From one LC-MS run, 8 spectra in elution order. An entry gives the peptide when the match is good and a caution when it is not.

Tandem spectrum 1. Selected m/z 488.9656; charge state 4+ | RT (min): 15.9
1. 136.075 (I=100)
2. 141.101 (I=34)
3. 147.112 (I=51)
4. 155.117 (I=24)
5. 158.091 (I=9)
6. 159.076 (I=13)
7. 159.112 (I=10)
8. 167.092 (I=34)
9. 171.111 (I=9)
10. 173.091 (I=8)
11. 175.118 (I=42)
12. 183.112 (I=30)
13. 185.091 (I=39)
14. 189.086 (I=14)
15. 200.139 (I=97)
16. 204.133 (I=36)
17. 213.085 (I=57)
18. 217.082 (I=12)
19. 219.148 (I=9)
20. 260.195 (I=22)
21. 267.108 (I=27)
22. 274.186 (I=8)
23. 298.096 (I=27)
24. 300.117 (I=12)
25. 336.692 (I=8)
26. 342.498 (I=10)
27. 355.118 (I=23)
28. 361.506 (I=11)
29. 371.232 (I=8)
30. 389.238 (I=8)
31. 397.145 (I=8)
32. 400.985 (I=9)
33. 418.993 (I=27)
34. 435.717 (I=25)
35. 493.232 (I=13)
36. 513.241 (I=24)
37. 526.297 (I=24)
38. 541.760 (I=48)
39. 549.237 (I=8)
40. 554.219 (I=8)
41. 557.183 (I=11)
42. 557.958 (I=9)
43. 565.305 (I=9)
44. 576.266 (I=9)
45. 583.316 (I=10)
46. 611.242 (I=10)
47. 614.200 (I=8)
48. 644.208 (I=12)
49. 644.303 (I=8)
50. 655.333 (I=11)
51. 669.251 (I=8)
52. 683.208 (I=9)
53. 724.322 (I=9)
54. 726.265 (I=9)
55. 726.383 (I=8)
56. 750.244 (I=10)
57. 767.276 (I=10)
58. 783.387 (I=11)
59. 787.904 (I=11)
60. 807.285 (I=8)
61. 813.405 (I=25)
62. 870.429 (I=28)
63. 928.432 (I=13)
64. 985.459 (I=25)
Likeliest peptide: NIC[Carbamidomethyl]HGSDSPDSAEH[Carbamidomethyl]ELK 40% / NIC[Carbamidomethyl]HGSDSPDSAE[Carbamidomethyl]HELK 20% / NIC[Carbamidomethyl]HGSDSPD[Carbamidomethyl]SAEHELK 5%
These differ only in where the modification sits.
Peak assignments (top candidate):
- 147.112: y1
- 200.139: a2
- 260.195: y2
- 300.117: int. DSP
- 355.118: int. C[Carbamidomethyl]HG
- 361.506: y9^3
- 371.232: y3-18
- 389.238: y3
- 397.145: int. HGSD
- 435.717: y7^2
- 493.232: y8^2
- 541.760: y9^2
- 565.305: y4-18
- 576.266: y10-18^2
- 583.316: y4
- 767.276: b7-17
- 783.387: y6
- 870.429: y7
- 985.459: y8

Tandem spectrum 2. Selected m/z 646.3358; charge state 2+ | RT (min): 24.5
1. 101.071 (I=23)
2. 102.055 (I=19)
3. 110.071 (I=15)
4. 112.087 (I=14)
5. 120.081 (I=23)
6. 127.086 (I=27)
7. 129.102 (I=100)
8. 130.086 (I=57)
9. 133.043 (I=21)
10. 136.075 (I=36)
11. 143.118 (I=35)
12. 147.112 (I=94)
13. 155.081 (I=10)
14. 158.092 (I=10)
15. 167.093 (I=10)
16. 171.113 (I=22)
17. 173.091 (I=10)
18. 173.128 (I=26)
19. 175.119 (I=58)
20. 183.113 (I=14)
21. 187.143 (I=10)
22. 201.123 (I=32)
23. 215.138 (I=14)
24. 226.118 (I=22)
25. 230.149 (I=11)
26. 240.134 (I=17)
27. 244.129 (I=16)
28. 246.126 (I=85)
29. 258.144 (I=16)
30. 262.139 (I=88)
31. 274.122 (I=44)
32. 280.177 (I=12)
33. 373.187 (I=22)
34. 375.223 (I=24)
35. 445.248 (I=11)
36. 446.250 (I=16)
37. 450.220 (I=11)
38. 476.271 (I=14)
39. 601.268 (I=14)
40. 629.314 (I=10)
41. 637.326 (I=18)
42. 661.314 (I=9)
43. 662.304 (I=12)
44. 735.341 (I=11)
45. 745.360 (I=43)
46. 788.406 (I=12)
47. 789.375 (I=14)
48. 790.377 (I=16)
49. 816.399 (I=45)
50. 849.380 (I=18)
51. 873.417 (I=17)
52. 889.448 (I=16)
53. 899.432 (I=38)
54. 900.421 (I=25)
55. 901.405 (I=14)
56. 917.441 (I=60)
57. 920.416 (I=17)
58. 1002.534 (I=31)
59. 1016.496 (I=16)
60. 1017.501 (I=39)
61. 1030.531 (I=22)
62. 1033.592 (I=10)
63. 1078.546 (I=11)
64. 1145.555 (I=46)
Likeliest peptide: [Carbamidomethyl]-RPGYDVATLDK 70% / RPGYD[Carbamidomethyl]VATLDK 10%
These differ only in where the modification sits.
Peak assignments (top candidate):
- 112.087: immonium R-17
- 129.102: y1-18
- 130.086: y1-17
- 136.075: immonium Y
- 147.112: y1
- 244.129: y2-18
- 262.139: y2
- 373.187: b6^2
- 375.223: y3
- 450.220: b8-18^2
- 476.271: y4
- 637.326: precursor-18^2
- 745.360: b6
- 788.406: a7
- 816.399: b7
- 889.448: a8
- 899.432: b8-18
- 900.421: b8-17
- 917.441: b8
- 1002.534: a9
- 1030.531: b9
- 1078.546: y10
- 1145.555: b10

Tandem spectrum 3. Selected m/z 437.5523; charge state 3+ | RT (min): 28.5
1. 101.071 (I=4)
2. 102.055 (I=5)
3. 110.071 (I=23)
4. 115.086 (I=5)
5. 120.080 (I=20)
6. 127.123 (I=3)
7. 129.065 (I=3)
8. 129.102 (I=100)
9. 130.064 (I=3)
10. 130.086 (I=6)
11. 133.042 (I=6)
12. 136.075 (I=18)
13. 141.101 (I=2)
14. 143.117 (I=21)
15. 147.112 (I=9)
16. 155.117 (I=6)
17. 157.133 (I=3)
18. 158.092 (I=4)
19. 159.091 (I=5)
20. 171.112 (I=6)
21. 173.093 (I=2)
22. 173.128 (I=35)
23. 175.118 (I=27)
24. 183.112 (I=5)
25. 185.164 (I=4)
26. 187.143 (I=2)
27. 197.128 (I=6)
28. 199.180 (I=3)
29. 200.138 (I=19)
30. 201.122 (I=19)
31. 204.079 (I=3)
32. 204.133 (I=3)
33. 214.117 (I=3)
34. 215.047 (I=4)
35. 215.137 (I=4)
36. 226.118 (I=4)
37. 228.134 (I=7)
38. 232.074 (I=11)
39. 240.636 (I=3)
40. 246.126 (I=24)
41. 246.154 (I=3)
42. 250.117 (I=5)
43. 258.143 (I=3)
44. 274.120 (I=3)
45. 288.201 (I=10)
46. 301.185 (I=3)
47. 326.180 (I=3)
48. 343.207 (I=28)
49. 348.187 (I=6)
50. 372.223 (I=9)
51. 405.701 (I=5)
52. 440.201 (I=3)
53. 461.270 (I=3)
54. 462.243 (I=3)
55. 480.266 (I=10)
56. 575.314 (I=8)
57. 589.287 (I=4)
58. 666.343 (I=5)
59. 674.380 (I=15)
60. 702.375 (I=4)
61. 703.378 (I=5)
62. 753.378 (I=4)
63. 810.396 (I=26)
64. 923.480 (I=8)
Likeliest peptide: [Carbamidomethyl]-VAC[Carbamidomethyl]IGSWHPAR 70%
Peak assignments:
- 110.071: immonium H
- 129.102: a1
- 133.042: immonium C(cam)
- 143.117: int. IG-28
- 158.092: y1-17
- 159.091: immonium W
- 171.112: int. IG
- 175.118: y1
- 200.138: a2
- 204.079: int. AC[Carbamidomethyl]-28
- 228.134: b2
- 232.074: int. AC[Carbamidomethyl]
- 240.636: y4^2
- 246.126: int. C[Carbamidomethyl]I-28
- 246.154: y2
- 258.143: int. IGS
- 274.120: int. C[Carbamidomethyl]I
- 326.180: y3-17
- 343.207: y3
- 405.701: y7^2
- 462.243: y8^2
- 480.266: y4
- 666.343: y5
- 753.378: y6
- 810.396: y7
- 923.480: y8

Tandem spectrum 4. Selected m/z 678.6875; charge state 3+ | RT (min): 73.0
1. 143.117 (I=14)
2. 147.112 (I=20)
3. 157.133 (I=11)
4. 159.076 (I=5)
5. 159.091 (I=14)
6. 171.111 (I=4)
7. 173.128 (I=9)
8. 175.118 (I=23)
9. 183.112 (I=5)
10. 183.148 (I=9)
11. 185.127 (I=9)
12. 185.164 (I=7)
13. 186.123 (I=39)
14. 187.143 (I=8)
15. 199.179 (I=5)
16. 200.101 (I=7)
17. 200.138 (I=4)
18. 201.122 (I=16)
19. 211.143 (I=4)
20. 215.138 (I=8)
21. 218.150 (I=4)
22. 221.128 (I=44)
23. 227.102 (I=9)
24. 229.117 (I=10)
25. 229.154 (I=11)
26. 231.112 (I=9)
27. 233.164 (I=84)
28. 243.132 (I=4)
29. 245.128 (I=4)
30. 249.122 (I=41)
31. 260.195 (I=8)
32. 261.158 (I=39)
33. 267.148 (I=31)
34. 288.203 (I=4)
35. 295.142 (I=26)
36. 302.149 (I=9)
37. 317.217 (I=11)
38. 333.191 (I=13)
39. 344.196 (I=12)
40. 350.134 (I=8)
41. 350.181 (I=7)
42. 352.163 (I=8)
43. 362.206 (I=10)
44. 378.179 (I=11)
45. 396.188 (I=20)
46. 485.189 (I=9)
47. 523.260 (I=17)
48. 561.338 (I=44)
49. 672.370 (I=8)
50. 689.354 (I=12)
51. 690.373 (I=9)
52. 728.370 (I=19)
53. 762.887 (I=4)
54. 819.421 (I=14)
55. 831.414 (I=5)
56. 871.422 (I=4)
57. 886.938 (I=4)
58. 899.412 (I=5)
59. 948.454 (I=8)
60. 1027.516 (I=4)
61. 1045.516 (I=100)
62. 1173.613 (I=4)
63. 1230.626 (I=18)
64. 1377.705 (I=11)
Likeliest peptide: LFTFFFGKPEEEPFGLK at M+1 99%
Peak assignments:
- 143.117: int. GL-28
- 147.112: y1
- 171.111: int. GL
- 186.123: int. GK
- 221.128: int. FT-28
- 227.102: int. PE
- 231.112: int. FT-18
- 233.164: a2
- 245.128: int. PF
- 249.122: int. FT
- 260.195: y2
- 261.158: b2
- 267.148: int. FF-28
- 295.142: int. FF
- 302.149: int. PFG
- 317.217: y3
- 333.191: int. FGK
- 344.196: b3-18
- 352.163: int. FFG
- 362.206: b3
- 378.179: int. FTF-18
- 396.188: int. FTF
- 485.189: int. PEEE
- 523.260: y9^2
- 561.338: y5
- 672.370: y6-18
- 689.354: y12^2
- 690.373: y6
- 762.887: y13^2
- 819.421: y7
- 886.938: y15^2
- 948.454: y8
- 1045.516: y9
- 1173.613: y10
- 1230.626: y11
- 1377.705: y12

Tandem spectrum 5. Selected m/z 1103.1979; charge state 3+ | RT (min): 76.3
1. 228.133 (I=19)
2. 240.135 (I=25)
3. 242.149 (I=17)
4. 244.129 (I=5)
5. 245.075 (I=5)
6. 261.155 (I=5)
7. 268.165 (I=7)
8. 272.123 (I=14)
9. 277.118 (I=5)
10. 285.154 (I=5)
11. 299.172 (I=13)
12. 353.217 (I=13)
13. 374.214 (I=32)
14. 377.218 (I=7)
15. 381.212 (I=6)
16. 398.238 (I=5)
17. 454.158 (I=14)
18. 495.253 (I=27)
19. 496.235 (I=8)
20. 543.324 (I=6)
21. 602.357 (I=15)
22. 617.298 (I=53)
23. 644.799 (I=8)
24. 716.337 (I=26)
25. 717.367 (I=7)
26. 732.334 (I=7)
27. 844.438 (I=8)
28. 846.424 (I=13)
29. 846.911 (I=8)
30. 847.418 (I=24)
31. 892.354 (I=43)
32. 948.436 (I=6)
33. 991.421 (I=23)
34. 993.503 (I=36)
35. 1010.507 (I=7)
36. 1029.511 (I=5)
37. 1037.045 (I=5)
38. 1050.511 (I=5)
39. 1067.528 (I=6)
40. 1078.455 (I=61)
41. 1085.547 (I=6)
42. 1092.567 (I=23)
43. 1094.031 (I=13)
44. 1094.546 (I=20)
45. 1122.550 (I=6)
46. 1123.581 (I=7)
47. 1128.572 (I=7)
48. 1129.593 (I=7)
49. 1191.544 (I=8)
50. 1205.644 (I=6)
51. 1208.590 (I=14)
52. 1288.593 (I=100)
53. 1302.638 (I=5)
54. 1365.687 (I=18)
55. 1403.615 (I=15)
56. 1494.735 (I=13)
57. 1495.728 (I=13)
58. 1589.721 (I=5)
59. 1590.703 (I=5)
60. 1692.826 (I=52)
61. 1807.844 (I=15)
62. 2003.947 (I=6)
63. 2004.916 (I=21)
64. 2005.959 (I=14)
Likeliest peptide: VTGFEDELGVQKPLGFWDPLSVC[Carbamidomethyl]DGADQAR at M+1 90%
Peak assignments:
- 228.133: int. VQ
- 240.135: b3-18
- 245.075: int. ED
- 268.165: int. PLG
- 277.118: int. FE
- 285.154: int. GVQ
- 374.214: y3
- 398.238: int. LGVQ
- 617.298: y6
- 644.799: y12^2
- 716.337: int. PLGFWD
- 732.334: y7
- 892.354: y8
- 948.436: b9
- 991.421: y9
- 1078.455: y10
- 1191.544: y11
- 1208.590: y22^2
- 1288.593: y12
- 1403.615: y13
- 1589.721: y14
- 2003.947: y18

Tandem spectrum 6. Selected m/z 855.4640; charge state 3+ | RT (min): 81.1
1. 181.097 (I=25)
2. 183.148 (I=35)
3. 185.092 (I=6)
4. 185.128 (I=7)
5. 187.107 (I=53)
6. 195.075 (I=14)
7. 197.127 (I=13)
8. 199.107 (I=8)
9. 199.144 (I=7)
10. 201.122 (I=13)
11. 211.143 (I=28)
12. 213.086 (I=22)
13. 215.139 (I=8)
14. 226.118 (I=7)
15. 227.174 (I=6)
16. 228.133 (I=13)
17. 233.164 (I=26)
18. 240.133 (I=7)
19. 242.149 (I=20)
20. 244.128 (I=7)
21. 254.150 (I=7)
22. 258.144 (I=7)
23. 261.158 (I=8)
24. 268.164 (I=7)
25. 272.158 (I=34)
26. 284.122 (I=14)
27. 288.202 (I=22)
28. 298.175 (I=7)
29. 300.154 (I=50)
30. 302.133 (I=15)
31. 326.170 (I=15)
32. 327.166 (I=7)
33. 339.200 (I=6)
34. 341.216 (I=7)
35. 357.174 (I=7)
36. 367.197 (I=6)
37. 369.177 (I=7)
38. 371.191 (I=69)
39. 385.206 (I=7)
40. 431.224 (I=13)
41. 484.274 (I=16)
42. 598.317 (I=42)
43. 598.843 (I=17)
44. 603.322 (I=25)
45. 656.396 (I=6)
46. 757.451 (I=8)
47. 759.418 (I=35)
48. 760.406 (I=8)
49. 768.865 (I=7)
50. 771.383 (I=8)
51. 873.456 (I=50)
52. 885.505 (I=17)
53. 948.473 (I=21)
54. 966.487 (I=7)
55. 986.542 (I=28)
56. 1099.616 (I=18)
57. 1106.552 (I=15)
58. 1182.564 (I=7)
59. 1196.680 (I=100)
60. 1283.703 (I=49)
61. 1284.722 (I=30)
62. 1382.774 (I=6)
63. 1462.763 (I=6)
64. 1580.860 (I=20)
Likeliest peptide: [Carbamidomethyl]-LEALNPTTSPTVSPLLNGVWELR 70% / LE[Carbamidomethyl]ALNPTTSPTVSPLLNGVWELR 5%
These differ only in where the modification sits.
Peak assignments (top candidate):
- 181.097: int. PT-18
- 183.148: int. PL-28
- 185.092: int. SP
- 185.128: int. AL
- 187.107: int. VS
- 199.107: int. PT
- 201.122: int. TV
- 211.143: int. PL
- 227.174: int. LL
- 228.133: int. LN
- 272.158: a2
- 288.202: y2
- 298.175: int. PTV
- 300.154: b2
- 341.216: int. LLN
- 371.191: b3
- 385.206: int. SPTV
- 484.274: b4
- 598.317: b5
- 598.843: y10^2
- 603.322: y4
- 759.418: y6
- 873.456: y7
- 966.487: b9-18
- 986.542: y8
- 1099.616: y9
- 1196.680: y10
- 1283.703: y11
- 1382.774: y12
- 1580.860: y14

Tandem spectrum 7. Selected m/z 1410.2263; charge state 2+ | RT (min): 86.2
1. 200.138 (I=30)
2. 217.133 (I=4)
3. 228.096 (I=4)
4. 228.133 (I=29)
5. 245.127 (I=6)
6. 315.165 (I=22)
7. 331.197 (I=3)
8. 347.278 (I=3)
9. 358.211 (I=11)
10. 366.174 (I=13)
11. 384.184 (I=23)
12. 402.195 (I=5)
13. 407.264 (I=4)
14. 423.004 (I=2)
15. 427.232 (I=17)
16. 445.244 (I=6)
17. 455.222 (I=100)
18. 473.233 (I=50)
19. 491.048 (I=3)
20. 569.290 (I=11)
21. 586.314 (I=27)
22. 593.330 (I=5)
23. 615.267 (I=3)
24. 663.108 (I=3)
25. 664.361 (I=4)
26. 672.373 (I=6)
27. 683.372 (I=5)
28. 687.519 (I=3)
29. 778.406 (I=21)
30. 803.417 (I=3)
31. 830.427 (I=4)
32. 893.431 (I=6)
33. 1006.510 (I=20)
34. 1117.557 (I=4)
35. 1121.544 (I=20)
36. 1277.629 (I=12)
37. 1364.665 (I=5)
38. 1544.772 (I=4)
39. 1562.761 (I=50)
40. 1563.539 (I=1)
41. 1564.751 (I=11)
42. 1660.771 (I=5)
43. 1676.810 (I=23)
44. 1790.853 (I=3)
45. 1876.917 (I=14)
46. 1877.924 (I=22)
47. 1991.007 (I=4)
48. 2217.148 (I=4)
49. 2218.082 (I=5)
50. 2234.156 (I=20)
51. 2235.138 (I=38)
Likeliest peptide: [Carbamidomethyl]-AVSSALPFLSINPTSGVDLDNAGEFLK 75%
Peak assignments:
- 200.138: a2
- 217.133: int. PF-28
- 228.133: b2
- 245.127: int. PF
- 315.165: b3
- 358.211: int. LPF
- 384.184: b4-18
- 402.195: b4
- 407.264: y3
- 445.244: int. PFLS
- 455.222: b5-18
- 473.233: b5
- 586.314: b6
- 593.330: y5
- 664.361: y6
- 683.372: b7
- 778.406: y7
- 830.427: b8
- 893.431: y8
- 1006.510: y9
- 1117.557: y21^2
- 1121.544: y10
- 1277.629: y12
- 1364.665: y13
- 1544.772: y15-18
- 1562.761: y15
- 1676.810: y16
- 1876.917: y18
- 1877.924: y18 isotope

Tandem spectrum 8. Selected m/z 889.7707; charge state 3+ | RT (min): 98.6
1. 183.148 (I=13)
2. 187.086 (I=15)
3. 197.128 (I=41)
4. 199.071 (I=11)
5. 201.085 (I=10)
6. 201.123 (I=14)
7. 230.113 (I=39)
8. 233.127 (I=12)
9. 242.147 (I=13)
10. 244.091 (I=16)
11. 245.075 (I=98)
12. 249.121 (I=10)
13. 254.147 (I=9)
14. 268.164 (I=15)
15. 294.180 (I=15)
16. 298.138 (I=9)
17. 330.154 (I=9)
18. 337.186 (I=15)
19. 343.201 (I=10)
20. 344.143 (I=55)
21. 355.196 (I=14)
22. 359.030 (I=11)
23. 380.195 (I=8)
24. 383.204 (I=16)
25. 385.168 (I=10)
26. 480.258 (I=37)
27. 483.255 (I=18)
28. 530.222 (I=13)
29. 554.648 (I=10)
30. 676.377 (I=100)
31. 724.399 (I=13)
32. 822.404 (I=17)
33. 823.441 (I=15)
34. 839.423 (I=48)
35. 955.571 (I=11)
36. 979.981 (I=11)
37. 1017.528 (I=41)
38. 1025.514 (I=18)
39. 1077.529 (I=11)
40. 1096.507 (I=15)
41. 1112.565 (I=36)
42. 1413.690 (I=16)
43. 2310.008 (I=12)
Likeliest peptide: EDVWPGVTQLQDWSTTFPVWFK at M+1 90%
Peak assignments:
- 197.128: int. PV
- 201.123: int. VT
- 230.113: int. TQ
- 242.147: int. QL
- 244.091: int. QD
- 245.075: b2
- 249.121: int. TF
- 254.147: int. PGV
- 294.180: y2
- 344.143: b3
- 355.196: int. PGVT
- 383.204: int. VWP
- 480.258: y3
- 483.255: int. PGVTQ
- 530.222: b4
- 676.377: y5
- 823.441: y6
- 1112.565: y9

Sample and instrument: This one is from Phaeodactylum tricornutum. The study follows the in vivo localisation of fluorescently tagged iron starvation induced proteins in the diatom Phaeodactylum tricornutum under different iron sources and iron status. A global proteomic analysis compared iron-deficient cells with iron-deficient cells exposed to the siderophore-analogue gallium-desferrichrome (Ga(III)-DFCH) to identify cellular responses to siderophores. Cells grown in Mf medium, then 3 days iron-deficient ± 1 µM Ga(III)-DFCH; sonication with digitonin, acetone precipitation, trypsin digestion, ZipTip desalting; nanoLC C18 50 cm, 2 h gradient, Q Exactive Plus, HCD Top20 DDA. Conditions of this sample: material: cells. The digesting enzyme was trypsin. These spectra were measured on Q Exactive Plus.